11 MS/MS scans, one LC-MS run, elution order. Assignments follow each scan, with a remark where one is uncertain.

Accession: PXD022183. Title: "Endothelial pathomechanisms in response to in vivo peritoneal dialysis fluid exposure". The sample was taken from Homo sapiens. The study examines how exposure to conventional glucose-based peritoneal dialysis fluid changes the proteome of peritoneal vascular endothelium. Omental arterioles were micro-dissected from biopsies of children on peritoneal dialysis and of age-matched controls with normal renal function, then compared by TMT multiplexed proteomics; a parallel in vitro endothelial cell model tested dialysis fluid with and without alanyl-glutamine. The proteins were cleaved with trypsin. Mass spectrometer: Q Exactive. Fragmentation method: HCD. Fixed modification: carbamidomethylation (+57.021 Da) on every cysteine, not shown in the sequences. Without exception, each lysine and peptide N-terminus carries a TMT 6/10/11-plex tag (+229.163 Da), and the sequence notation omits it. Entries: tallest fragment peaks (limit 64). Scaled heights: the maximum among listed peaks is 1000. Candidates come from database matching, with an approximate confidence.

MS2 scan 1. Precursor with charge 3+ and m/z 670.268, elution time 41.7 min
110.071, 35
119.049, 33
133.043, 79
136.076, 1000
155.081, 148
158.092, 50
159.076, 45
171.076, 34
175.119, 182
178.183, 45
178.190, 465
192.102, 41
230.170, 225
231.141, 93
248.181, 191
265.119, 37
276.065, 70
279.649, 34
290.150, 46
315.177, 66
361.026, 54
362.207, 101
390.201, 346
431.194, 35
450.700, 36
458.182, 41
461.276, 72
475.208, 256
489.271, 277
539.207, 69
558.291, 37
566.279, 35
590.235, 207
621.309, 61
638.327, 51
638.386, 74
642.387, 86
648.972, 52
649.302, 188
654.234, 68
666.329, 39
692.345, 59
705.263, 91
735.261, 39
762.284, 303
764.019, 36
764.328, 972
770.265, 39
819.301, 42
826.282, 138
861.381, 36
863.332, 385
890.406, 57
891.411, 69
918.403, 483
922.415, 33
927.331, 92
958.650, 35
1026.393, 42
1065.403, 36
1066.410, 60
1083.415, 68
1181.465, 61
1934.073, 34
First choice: CVCDPGYTGDDCGM(+15.99)R picked at isotope +1, very strong
Molecular formula: C75[13C]4H123N22[15N]O30S4
Explained intensity: 76%
Organism: Homo sapiens
Peak assignments:
175.119,y1
539.207,y4
654.234,y5
826.282,y7
927.331,y8
390.201,b1
489.271,b2
649.302,b3
764.328,b4
861.381,b5
918.403,b6
158.092,y1-NH3
315.177,y3-CH4SO
475.208,y4-CH4SO
590.235,y5-CH4SO
705.263,y6-CH4SO
762.284,y7-CH4SO
863.332,y8-CH4SO
1026.393,y9-CH4SO
1083.415,y10-CH4SO
362.207,a1
461.276,a2
621.309,a3
890.406,a6
155.081,int(PG)
159.076,int(TG)
265.119,int(YT)
276.065,int(CD)
133.043,immonium C(cam)
136.076,immonium Y
230.170,cleaved tag
891.411,a6 M+1

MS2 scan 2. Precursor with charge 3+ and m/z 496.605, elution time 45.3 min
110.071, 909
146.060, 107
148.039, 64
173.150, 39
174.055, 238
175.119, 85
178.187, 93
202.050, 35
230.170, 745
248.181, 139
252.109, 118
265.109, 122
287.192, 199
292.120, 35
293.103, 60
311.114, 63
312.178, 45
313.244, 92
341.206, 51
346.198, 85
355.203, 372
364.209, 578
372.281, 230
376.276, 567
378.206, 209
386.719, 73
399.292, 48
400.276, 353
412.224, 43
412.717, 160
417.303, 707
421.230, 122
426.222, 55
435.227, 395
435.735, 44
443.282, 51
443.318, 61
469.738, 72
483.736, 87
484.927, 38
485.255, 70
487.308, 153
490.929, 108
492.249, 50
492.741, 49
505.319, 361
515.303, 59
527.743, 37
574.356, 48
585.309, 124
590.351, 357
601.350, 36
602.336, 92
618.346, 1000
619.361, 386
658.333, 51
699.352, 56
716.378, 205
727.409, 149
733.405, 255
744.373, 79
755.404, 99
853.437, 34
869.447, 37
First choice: GIW(+31.99)HNNEK, strong
Molecular formula: C60[13C]8H104N16[15N]2O19
Explained intensity: 63%
Organism: Homo sapiens
Peak assignments:
376.276,y1
505.319,y2
619.361,y3
733.405,y4
435.735,y5(2+)
287.192,b1
400.276,b2
618.346,b3
755.404,b4
378.206,b4(2+)
869.447,b5
435.227,b5(2+)
492.249,b6(2+)
487.308,y2-H2O
601.350,y3-H2O
602.336,y3-NH3
716.378,y4-NH3
853.437,y5-NH3
426.222,b5-H2O(2+)
483.736,b6-NH3(2+)
372.281,a2
590.351,a3
727.409,a4
490.929,p-NH3(3+)
252.109,int(HN)
110.071,immonium H
230.170,cleaved tag

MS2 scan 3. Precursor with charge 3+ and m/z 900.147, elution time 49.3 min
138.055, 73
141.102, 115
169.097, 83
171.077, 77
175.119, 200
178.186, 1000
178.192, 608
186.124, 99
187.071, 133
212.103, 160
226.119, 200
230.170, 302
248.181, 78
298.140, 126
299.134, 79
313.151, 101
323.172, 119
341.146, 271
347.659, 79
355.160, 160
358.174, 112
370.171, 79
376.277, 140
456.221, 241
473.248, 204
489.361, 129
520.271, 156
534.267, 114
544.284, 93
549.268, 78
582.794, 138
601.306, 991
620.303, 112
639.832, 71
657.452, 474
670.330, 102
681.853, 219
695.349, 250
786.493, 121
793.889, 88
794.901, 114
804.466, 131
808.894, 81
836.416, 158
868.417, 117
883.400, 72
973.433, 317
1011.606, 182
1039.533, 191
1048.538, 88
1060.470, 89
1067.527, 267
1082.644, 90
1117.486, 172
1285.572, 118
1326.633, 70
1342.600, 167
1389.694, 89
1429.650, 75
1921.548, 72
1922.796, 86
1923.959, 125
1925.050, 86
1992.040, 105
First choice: TCRPEGHPPQPEAPQEPALK picked at isotope +1, strong
Molecular formula: C112[13C]8H191N31[15N]2O35S
Explained intensity: 23%
Organism: Homo sapiens
Peak assignments:
376.277,y1
489.361,y2
657.452,y4
786.493,y5
1011.606,y7
1082.644,y8
1067.527,b7
534.267,b7(2+)
582.794,b8(2+)
1389.694,b10
695.349,b10(2+)
1039.533,a7
230.170,cleaved tag

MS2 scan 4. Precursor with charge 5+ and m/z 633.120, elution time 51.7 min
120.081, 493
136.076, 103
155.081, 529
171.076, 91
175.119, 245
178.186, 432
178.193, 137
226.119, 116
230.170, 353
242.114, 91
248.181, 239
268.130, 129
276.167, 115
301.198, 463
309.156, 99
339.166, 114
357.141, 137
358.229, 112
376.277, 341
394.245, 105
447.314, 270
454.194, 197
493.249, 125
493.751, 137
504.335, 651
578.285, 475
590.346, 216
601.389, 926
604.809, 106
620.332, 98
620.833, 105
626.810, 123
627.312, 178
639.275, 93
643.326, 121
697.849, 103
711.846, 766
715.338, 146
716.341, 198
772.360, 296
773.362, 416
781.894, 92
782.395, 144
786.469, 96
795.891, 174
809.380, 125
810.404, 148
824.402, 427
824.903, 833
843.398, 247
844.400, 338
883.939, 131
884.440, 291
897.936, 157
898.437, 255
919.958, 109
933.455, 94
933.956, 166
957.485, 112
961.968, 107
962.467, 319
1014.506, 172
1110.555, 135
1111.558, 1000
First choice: GAP(+15.99)GDRGEP(+15.99)GPP(+15.99)GPAGFAGPP(+15.99)GADGQPGAK, moderate
Peak assignments:
376.277,y1
447.314,y2
504.335,y3
601.389,y4
301.198,y4(2+)
786.469,y6
620.332,y11(2+)
358.229,b2
643.326,b5
493.249,b8(2+)
578.285,b10(2+)
626.810,b11(2+)
711.846,b13(2+)
795.891,b15(2+)
824.402,b16(2+)
897.936,b17(2+)
933.455,b18(2+)
961.968,b19(2+)
782.395,b6-NH3
226.119,int(GPA)
242.114,int(AP(+15.99)G)
268.130,int(P(+15.99)GP)
339.166,int(P(+15.99)GPA)
357.141,int(AP(+15.99)GD)
454.194,int(PP(+15.99)GAD)
120.081,immonium F
230.170,cleaved tag
493.751,b8(2+) M+1
620.833,y11(2+) M+1
627.312,b11(2+) M+1
824.903,b16(2+) M+1
898.437,b17(2+) M+1
933.956,b18(2+) M+1

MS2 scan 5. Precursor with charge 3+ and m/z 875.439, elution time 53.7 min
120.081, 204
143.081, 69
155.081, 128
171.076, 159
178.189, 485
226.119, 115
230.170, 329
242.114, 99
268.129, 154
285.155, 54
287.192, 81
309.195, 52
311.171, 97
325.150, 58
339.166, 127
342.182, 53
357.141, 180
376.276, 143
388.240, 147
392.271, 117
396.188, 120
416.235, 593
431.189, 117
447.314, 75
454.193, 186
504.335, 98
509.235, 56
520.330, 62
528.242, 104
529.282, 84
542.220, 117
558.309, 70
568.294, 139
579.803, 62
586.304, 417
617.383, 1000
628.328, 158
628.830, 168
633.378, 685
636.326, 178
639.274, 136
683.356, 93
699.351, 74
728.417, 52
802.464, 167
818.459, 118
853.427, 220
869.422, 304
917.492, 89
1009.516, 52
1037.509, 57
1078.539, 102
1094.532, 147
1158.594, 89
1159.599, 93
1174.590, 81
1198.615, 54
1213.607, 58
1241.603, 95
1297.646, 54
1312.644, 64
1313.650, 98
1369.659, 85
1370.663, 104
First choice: GEP(+15.99)GPP(+15.99)GP(+15.99)AGFAGPP(+15.99)GADGQP(+15.99)GAK, weak or GEP(+15.99)GP(+15.99)P(+15.99)GPAGFAGPP(+15.99)GADGQP(+15.99)GAK, very weak
The fragments leave the site open.
Peak assignments for the leading candidate:
376.276,y1
447.314,y2
504.335,y3
617.383,y4
309.195,y4(2+)
802.464,y6
917.492,y7
1158.594,y10
579.803,y10(2+)
628.328,y11(2+)
699.351,y21(3+)
287.192,b1
416.235,b2
529.282,b3
586.304,b4
683.356,b5
853.427,b7
1037.509,b9
1094.532,b10
1241.603,b11
1312.644,b12
1369.659,b13
728.417,y5-NH3
568.294,b4-H2O
388.240,a2
558.309,a4
1009.516,a9
1213.607,a11
143.081,int(P(+15.99)G-CO)
155.081,int(GP)
171.076,int(P(+15.99)G)
226.119,int(AGP)
242.114,int(QP(+15.99))
268.129,int(P(+15.99)GP)
325.150,int(GPP(+15.99)G)
339.166,int(AGPP(+15.99))
357.141,int(P(+15.99)GAD)
454.193,int(PP(+15.99)GAD)
509.235,int(PP(+15.99)GP(+15.99)AG)
542.220,int(P(+15.99)GADGQ)
120.081,immonium F
230.170,cleaved tag
628.830,y11(2+) M+1
1159.599,y10 M+1
1313.650,b12 M+1
1370.663,b13 M+1

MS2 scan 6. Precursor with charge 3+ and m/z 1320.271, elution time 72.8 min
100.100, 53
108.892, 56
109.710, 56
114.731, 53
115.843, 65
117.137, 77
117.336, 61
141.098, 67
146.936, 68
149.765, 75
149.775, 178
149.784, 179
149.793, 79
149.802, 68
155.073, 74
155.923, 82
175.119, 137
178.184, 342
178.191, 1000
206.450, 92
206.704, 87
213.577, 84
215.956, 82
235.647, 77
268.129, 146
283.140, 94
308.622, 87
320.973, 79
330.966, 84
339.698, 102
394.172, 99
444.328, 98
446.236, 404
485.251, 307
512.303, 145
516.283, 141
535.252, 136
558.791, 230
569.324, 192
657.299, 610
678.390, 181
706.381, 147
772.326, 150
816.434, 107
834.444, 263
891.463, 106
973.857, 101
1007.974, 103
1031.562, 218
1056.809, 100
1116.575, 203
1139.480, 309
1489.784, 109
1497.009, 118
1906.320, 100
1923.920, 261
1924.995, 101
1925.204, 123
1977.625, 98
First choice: GPQGHQGPAGPP(+15.99)GP(+15.99)P(+15.99)GPP(+15.99)GPPGVSGGGYDFGYDGDFYR, very weak or GPQGHQGPAGP(+15.99)P(+15.99)GPP(+15.99)GPPGPP(+15.99)GVSGGGYDFGYDGDFYR, very weak or GPQGHQGPAGPP(+15.99)GP(+15.99)P(+15.99)GPPGPP(+15.99)GVSGGGYDFGYDGDFYR, very weak or GPQGHQGPAGP(+15.99)P(+15.99)GPP(+15.99)GPP(+15.99)GPPGVSGGGYDFGYDGDFYR, very weak
The fragments leave the site open.
Peak assignments for the leading candidate:
175.119,y1
485.251,y3
657.299,y5
772.326,y6
1139.480,y9
512.303,b3
569.324,b4
706.381,b5
834.444,b6
891.463,b7
446.236,b7(2+)
1116.575,b10
558.791,b10(2+)
816.434,b6-H2O
678.390,a5
268.129,int(GPP(+15.99))
283.140,int(PQG)
535.252,int(P(+15.99)GPP(+15.99)GP)

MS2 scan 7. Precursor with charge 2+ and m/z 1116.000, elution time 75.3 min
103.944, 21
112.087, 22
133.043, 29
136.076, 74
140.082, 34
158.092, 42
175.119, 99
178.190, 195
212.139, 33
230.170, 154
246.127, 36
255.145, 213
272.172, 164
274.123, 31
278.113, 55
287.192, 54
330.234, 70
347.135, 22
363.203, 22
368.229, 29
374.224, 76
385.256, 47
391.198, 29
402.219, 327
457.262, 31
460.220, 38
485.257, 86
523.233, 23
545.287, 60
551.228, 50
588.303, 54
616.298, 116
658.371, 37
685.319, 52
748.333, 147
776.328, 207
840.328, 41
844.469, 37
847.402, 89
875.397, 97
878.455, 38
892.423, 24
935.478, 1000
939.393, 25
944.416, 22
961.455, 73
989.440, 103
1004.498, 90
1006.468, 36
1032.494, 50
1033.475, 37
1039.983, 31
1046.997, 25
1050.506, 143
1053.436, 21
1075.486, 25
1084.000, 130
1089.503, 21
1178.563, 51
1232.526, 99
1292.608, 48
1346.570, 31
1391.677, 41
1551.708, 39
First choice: GDMM(+15.99)CVNQN(+0.98)GGYLCIPR, weak or GDM(+15.99)MCVNQN(+0.98)GGYLCIPR, weak
The fragments leave the site open.
Organism: Homo sapiens
Peak assignments for the leading candidate:
175.119,y1
272.172,y2
385.256,y3
545.287,y4
658.371,y5
878.455,y7
935.478,y8
1050.506,y9
1178.563,y10
1292.608,y11
1391.677,y12
1551.708,y13
287.192,b1
402.219,b2
840.328,b5
939.393,b6
1053.436,b7
158.092,y1-NH3
255.145,y2-NH3
368.229,y3-NH3
1033.475,y9-NH3
616.298,b4-CH4SO
776.328,b5-CH4SO
875.397,b6-CH4SO
989.440,b7-CH4SO
1232.526,b9-CH4SO
1346.570,b11-CH4SO
374.224,a2
1084.000,p-CH4SO(2+)
246.127,int(LC-CO)
274.123,int(LC)
278.113,int(GGY)
391.198,int(GGYL)
112.087,immonium R-NH3
133.043,immonium C(cam)
136.076,immonium Y
230.170,cleaved tag

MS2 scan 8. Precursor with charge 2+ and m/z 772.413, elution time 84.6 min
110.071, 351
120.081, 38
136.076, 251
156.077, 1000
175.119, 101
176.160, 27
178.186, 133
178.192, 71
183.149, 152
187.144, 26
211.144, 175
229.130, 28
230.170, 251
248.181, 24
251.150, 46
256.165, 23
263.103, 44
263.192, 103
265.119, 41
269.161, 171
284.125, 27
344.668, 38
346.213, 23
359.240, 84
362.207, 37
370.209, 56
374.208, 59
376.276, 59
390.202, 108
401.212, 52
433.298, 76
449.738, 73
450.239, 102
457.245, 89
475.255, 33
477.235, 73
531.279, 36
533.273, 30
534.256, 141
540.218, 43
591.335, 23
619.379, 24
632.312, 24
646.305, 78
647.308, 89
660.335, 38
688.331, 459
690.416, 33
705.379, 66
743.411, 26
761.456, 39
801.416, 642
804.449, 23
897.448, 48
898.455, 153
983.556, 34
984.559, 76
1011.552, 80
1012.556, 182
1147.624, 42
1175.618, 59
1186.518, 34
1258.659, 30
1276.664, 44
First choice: CSGPGLPLYTLH, very strong
Molecular formula: C67[13C]4H111N16[15N]O19S
Explained intensity: 64%
Organism: Homo sapiens
Peak assignments:
156.077,y1
269.161,y2
370.209,y3
533.273,y4
743.411,y6
390.202,b1
477.235,b2
534.256,b3
688.331,b5
801.416,b6
1011.552,b8
251.150,y2-H2O
362.207,a1
660.335,a5
983.556,a8
183.149,int(LP-CO)
211.144,int(LP)
265.119,int(YT)
374.208,int(PLY)
475.255,int(PLYT)
110.071,immonium H
136.076,immonium Y
230.170,cleaved tag

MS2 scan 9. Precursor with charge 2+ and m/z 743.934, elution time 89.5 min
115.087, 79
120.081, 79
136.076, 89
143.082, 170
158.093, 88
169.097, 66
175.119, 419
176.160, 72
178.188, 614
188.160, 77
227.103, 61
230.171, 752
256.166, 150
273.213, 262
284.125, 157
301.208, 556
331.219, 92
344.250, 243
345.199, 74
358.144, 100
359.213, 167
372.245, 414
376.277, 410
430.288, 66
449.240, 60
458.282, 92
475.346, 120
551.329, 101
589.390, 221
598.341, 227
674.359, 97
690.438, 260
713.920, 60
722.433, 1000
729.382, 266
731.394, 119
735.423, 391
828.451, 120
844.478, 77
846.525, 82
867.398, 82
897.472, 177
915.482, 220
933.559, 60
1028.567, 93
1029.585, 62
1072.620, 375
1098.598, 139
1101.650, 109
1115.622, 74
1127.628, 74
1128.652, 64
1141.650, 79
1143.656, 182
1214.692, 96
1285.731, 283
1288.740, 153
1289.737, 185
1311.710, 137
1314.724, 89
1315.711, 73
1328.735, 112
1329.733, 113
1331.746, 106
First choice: EVW(+15.99)ALVQAGIR, weak
Peak assignments:
175.119,y1
1029.585,y9
1128.652,y10
359.213,b1
458.282,b2
731.394,b4
844.478,b5
158.093,y1-NH3
331.219,a1
430.288,a2
735.423,p-NH3(2+)
230.171,cleaved tag

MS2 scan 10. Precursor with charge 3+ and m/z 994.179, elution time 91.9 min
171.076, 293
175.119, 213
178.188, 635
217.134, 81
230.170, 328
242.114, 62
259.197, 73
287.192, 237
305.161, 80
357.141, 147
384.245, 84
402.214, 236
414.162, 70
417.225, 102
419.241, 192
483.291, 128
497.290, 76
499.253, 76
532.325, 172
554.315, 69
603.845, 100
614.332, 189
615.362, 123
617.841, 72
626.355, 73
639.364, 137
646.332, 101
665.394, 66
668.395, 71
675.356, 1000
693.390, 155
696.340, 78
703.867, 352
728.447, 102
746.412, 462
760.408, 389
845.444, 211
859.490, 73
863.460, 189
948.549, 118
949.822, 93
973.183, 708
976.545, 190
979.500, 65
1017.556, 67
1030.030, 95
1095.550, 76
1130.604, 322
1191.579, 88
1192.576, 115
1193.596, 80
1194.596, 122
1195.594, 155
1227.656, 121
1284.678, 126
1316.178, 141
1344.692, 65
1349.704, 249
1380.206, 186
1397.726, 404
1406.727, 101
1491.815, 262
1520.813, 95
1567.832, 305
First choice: GPP(+15.99)GRP(+15.99)GLP(+15.99)GADGLP(+15.99)GPP(+15.99)GTM(+15.99)LMLPFR, very weak or GPP(+15.99)GRP(+15.99)GLP(+15.99)GADGLP(+15.99)GPP(+15.99)GTMLM(+15.99)LPFR, very weak or GPP(+15.99)GRP(+15.99)GLP(+15.99)GADGLP(+15.99)GPPGTM(+15.99)LM(+15.99)LPFR, very weak
The fragments leave the site open.
Peak assignments for the leading candidate:
175.119,y1
419.241,y3
532.325,y4
1194.596,y10
646.332,y11(2+)
287.192,b1
384.245,b2
497.290,b3
554.315,b4
617.841,b11(2+)
1349.704,b12
675.356,b12(2+)
1406.727,b13
703.867,b13(2+)
760.408,b14(2+)
845.444,b16(2+)
305.161,y2-NH3
402.214,y3-NH3
859.490,y7-CH4SO
1017.556,y9-CH4SO
1130.604,y10-CH4SO
1227.656,y11-CH4SO
614.332,y11-CH4SO(2+)
1284.678,y12-CH4SO
1397.726,y13-CH4SO
1567.832,y15-CH4SO
693.390,b5-NH3
863.460,b7-NH3
976.545,b8-NH3
259.197,a1
242.114,int(P(+15.99)GA)
357.141,int(P(+15.99)GAD)
414.162,int(P(+15.99)GADG)
230.170,cleaved tag
1195.594,y10 M+1

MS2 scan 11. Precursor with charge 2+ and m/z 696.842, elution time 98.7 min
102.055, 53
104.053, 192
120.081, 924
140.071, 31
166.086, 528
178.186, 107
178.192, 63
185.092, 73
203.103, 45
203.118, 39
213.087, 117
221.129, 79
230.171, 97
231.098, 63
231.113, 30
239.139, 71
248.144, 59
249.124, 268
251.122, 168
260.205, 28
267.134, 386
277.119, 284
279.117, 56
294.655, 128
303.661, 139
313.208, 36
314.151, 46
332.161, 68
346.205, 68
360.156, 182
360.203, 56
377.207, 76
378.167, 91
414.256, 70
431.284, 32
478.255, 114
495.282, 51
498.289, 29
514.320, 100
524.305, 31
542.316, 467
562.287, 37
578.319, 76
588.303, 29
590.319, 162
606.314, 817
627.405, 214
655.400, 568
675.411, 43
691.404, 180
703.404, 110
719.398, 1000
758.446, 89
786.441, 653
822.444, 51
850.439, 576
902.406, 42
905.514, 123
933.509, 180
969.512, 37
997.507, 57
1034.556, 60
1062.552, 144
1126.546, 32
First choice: M(+15.99)TQIMFETF, very strong
Molecular formula: C60[13C]4H98N11[15N]O18S2
Explained intensity: 78%
Peak assignments:
166.086,y1
267.134,y2
377.207,b1
478.255,b2
606.314,b3
719.398,b4
850.439,b5
997.507,b6
1126.546,b7
249.124,y2-H2O
378.167,y3-H2O
414.256,b2-CH4SO
542.316,b3-CH4SO
588.303,b3-H2O
655.400,b4-CH4SO
786.441,b5-CH4SO
933.509,b6-CH4SO
1062.552,b7-CH4SO
578.319,a3
691.404,a4
822.444,a5
969.512,a6
203.103,int(ET-CO)
213.087,int(ET-H2O)
231.098,int(ET)
251.122,int(MF-CO)
277.119,int(FE)
279.117,int(MF)
102.055,immonium E
104.053,immonium M
120.081,immonium F
230.171,cleaved tag